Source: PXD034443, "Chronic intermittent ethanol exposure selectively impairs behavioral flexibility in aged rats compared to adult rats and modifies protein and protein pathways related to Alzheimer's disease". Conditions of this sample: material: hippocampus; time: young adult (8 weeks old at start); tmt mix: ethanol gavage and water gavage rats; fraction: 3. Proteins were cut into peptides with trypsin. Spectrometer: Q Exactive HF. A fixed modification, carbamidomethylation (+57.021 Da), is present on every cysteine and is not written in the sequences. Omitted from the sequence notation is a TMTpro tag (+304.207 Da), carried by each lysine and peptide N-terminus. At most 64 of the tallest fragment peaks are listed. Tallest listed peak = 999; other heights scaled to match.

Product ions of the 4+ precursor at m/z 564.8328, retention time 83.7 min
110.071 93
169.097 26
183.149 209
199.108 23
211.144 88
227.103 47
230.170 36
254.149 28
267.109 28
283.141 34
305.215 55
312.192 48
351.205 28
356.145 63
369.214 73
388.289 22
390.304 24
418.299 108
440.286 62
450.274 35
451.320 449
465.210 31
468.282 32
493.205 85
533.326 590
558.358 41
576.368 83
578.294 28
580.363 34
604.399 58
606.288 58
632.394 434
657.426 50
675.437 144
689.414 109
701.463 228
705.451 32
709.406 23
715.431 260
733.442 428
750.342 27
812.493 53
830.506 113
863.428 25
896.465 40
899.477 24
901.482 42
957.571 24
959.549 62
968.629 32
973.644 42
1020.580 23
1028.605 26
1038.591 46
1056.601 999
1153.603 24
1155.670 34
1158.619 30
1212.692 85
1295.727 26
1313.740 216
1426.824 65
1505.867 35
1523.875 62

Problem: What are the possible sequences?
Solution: LDVTPLTGVPEEHIK
Reliability: 0.99

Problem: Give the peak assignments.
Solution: y6 (1056.60) | b2 (533.33) | y1 (451.32) | b3 (632.39) | b4 (733.44) | b4-H2O (715.43) | y3 (701.46) | y9 (1313.74) | int(PL-CO) (183.15) | b1 (418.30) | imm H (110.07) | int(PL) (211.14) | int(PEEH) (493.21) | y8 (1212.69) | int(PLTG) (369.21) | b11 (1426.82) | int(PEE) (356.15) | y5 (959.55) | y11 (1523.88) | int(PEEHI) (606.29) | a3 (604.40) | tag ion (305.22) | y4-H2O (812.49) | int(TPL) (312.19) | int(PE) (227.10) | y6-H2O (1038.59) | y11-H2O (1505.87) | y7 (1155.67) | a4 (705.45) | int(PLTGV) (468.28) | int(GVP) (254.15) | int(EH) (267.11) | y9-H2O (1295.73) | a1 (390.30) | int(TP) (199.11)

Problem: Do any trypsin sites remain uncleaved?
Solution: No.